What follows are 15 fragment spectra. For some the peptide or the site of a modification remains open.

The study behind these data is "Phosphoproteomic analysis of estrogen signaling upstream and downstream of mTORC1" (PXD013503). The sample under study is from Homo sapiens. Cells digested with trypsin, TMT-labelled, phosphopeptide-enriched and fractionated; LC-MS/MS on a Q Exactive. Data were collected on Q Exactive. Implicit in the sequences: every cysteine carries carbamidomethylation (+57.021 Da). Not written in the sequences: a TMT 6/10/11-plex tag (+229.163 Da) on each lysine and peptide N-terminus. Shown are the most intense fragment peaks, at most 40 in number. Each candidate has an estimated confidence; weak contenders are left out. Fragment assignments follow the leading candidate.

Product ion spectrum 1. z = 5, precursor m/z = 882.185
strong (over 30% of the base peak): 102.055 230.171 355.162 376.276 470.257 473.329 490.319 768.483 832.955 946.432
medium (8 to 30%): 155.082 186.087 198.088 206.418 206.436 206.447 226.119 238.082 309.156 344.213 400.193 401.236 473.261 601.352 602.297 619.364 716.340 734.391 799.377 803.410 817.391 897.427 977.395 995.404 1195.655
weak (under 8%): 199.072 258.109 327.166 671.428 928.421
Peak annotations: none made
Peptide call: unknown

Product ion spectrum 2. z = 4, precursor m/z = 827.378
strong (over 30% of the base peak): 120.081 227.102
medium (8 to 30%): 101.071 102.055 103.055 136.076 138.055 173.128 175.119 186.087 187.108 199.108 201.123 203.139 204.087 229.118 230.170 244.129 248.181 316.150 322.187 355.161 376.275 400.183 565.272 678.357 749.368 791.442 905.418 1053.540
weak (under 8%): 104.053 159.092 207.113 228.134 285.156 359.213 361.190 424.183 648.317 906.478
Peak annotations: none made
Peptide call: not identified

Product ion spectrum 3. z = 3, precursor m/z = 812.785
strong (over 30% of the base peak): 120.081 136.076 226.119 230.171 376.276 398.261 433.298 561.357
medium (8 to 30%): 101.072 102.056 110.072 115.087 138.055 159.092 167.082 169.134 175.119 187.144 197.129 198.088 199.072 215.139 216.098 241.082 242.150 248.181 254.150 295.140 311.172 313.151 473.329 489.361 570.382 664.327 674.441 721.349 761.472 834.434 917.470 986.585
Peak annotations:
  376.276 y(1) +K
  433.298 y(2) +G
  561.357 y(3) +Q
  674.441 y(4) +L
  761.472 y(5) +S
  986.585 y(7) +PQ
  664.327 b(4)
  721.349 b(5) +G
  834.434 b(6) +L
  398.261 b(2)-H3PO4
  917.470 b(7)-H2O
  169.134 internal VP-CO
  187.144 internal LT-CO
  197.129 internal VP
  198.088 internal QS-H2O
  215.139 internal LT
  216.098 internal QS
  226.119 internal PQ
  242.150 internal LQ
  295.140 internal SPQ-H2O
  313.151 internal SPQ
  101.072 imm Q
  230.171 tag ion
Peptide call: S[+79.9663]VPAGLTLQSVSPQSLQGK as its M+1 isotope
Chance of being right: 99%

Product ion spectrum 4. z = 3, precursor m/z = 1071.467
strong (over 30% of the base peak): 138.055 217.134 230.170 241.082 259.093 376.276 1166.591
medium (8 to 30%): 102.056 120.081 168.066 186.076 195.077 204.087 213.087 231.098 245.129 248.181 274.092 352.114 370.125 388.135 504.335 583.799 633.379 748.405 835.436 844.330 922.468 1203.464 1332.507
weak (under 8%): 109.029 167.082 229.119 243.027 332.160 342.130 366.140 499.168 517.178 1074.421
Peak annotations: none made
Peptide call: unknown

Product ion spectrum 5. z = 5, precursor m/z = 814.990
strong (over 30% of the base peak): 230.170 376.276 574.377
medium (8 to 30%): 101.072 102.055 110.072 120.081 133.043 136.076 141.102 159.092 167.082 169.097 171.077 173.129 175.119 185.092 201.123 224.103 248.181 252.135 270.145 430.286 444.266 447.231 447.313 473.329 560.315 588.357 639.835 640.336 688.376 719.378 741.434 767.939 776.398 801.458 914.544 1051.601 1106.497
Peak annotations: none made
Peptide call: unknown

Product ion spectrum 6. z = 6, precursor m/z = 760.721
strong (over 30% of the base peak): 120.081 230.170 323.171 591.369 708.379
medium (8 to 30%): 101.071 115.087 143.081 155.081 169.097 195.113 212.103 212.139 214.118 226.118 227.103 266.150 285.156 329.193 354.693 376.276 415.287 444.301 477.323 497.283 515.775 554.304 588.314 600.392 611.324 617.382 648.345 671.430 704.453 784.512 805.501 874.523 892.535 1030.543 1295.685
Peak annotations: none made
Peptide call: unassigned

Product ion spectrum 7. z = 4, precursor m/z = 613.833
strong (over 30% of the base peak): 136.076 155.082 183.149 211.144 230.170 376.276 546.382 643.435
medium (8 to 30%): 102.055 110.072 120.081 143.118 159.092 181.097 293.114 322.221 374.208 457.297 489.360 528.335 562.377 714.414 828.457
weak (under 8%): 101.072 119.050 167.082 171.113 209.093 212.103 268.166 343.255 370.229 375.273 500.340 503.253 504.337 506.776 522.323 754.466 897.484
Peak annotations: none made
Peptide call: unknown

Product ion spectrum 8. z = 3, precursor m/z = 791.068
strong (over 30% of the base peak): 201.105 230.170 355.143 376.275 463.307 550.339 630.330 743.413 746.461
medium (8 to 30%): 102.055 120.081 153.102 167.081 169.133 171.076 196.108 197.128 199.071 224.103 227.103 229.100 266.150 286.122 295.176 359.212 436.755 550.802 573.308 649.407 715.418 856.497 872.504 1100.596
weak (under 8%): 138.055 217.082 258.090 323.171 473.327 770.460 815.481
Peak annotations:
  376.275 y(1) +K
  463.307 y(2) +S
  550.339 y(3) +S
  649.407 y(4) +V
  746.461 y(5) +P
  359.212 b(1) +E
  573.308 b(3) +VD
  630.330 b(4) +G
  743.413 b(5) +L
  856.497 b(6) +L
  815.481 y(6)-H3PO4
  872.504 y(7)-H3PO4
  436.755 y(7)-H3PO4++
  1100.596 y(9)-H3PO4
  550.802 y(9)-H3PO4++
  715.418 a(5)
  169.133 internal PV-CO
  197.128 internal PV
  199.071 internal SE-H2O
  201.105 internal PM-CO
  217.082 internal SE
  227.103 internal EP
  229.100 internal PM
  286.122 internal PMG
  102.055 imm E
  230.170 tag ion
Peptide call: EVDGLLTSEPMGS[+79.9663]PVSSK
Chance of being right: 99%

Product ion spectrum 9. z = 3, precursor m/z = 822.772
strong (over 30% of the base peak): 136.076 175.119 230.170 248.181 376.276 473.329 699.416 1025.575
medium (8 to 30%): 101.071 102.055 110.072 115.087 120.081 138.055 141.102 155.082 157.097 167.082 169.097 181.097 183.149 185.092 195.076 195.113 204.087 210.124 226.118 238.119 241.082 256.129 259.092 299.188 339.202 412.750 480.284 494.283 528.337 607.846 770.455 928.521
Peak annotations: none made
Peptide call: no peptide assigned

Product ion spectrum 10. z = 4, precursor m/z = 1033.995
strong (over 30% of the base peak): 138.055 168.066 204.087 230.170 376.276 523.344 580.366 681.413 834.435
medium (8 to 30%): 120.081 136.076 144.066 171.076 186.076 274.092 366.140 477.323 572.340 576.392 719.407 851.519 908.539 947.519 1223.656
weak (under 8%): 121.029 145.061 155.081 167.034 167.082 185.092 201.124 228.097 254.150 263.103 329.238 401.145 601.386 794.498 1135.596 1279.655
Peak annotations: none made
Peptide call: unknown

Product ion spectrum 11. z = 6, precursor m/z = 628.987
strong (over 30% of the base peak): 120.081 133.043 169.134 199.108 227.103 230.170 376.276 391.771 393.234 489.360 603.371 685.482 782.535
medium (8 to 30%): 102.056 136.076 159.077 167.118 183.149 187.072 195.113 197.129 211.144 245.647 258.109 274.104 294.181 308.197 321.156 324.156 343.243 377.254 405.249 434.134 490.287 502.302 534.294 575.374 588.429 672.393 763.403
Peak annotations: none made
Peptide call: not identified

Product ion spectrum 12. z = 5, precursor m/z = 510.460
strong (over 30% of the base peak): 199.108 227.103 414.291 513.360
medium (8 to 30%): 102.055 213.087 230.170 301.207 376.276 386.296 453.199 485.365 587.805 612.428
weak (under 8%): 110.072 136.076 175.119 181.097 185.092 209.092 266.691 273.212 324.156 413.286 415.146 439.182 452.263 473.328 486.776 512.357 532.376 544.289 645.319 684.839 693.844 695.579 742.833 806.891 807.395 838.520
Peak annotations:
  376.276 y(1) +K
  532.376 y(2) +R
  266.691 y(2)++
  452.263 y(5)++ +NQE
  742.833 y(10)++
  301.207 b(1) +A
  414.291 b(2) +L
  513.360 b(3) +V
  612.428 b(4) +V
  838.520 b(6) +PE
  486.776 y(6)-H3PO4++
  544.289 y(7)-H3PO4++
  587.805 y(8)-H3PO4++
  645.319 y(9)-H3PO4++
  693.844 y(10)-H3PO4++
  806.891 y(12)-H3PO4++
  273.212 a(1)
  386.296 a(2)
  485.365 a(3)
  185.092 internal PD-CO
  199.108 internal PE-CO
  209.092 internal PE-H2O
  213.087 internal PD
  227.103 internal PE
  324.156 internal PEP
  415.146 internal PDSD
  439.182 internal PEPD
  453.199 internal PEPE
  102.055 imm E
  230.170 tag ion
  807.395 y(12)-H3PO4++ 13C
Peptide call: ALVVPEPEPDSDS[+79.9663]NQERK
Chance of being right: 95%

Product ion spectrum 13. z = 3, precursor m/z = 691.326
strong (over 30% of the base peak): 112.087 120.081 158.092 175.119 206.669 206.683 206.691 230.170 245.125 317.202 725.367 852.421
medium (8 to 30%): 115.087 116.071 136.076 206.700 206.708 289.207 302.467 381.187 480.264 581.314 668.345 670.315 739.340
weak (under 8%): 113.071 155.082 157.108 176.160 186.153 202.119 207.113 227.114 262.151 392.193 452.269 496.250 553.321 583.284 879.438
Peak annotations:
  175.119 y(1) +R
  262.151 y(2) +S
  496.250 y(4) +SF
  583.284 y(5) +S
  670.315 y(6) +S
  317.202 b(1) +S
  480.264 b(2) +Y
  581.314 b(3) +T
  668.345 b(4) +S
  725.367 b(5) +G
  879.438 b(7) +PG
  157.108 y(1)-H2O
  158.092 y(1)-NH3
  245.125 y(2)-NH3
  392.193 y(3)-NH3
  739.340 y(7)-H3PO4
  852.421 y(8)-H3PO4
  289.207 a(1)
  452.269 a(2)
  553.321 a(3)
  155.082 internal GP
  112.087 imm R-NH3
  120.081 imm F
  136.076 imm Y
  230.170 tag ion
Peptide call: SYTSGPGSRIS[+79.9663]SSSFSR
Chance of being right: 90%
Close rivals: SYTSGPGSRISS[+79.9663]SSFSR 5%
The site of the modification is ambiguous.

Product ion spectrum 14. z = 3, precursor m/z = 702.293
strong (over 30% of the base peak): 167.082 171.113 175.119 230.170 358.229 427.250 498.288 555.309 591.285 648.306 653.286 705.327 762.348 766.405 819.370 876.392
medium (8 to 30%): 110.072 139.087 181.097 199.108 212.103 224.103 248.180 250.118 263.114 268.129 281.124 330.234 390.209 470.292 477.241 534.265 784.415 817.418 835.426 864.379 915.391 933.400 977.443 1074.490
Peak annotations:
  175.119 y(1) +R
  390.209 y(4) +GGT
  477.241 y(5) +S
  534.265 y(6) +G
  591.285 y(7) +G
  648.306 y(8) +G
  705.327 y(9) +G
  762.348 y(10) +G
  819.370 y(11) +G
  876.392 y(12) +G
  977.443 y(13) +T
  1074.490 y(14) +P
  358.229 b(1) +Q
  653.286 b(4) +S[+79.9663]AG
  864.379 b(6) +PN
  427.250 b(2)-H3PO4
  498.288 b(3)-H3PO4
  555.309 b(4)-H3PO4
  766.405 b(6)-H3PO4
  933.400 b(7)-H3PO4
  330.234 a(1)
  171.113 internal PT-CO
  181.097 internal PT-H2O
  199.108 internal PT
  212.103 internal PN
  230.170 tag ion
Peptide call: QS[+79.9663]AGPNS[+79.9663]PTGGGGGGGSGGTR
Chance of being right: 99%

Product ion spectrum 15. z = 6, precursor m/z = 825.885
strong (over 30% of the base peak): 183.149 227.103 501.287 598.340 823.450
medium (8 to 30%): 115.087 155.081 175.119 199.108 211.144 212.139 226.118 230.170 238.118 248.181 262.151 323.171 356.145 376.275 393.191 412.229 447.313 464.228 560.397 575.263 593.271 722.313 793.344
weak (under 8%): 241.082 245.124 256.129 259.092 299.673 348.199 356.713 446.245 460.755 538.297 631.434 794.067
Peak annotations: none made
Peptide call: no reliable match